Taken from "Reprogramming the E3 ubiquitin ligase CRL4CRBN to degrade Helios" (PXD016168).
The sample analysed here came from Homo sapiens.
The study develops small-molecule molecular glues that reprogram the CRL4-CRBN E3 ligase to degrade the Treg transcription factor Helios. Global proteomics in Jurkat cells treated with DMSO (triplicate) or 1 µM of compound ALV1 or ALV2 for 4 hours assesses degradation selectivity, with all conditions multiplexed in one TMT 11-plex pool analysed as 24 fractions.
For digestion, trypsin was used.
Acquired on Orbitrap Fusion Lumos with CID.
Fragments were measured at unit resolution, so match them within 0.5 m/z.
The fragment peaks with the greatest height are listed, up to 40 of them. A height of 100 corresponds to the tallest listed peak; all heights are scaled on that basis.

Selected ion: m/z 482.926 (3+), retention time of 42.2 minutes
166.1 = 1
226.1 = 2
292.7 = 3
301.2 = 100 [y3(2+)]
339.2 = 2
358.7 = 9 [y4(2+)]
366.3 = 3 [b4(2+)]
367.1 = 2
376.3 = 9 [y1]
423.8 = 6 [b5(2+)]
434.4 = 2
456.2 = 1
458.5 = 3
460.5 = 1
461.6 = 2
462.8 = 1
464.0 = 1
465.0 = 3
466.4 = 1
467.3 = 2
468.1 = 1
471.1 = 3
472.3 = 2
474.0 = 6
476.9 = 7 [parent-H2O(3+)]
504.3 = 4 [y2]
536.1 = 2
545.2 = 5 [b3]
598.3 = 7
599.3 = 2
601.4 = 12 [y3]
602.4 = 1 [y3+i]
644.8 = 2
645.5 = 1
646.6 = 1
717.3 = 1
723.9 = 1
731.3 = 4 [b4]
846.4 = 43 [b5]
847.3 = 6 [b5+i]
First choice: [+229.1629]-GEEWDPQK[+229.1629] (prob. 99%)
Chemical formula: C59[13C]8H101N13[15N]2O20
Calculated monoisotopic mass: 1445.7556 Da
Share of listed intensity explained: 78%
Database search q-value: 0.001
From protein: Sperm-associated antigen 7 (SPAG7, O75391)
Protein's organism: Homo sapiens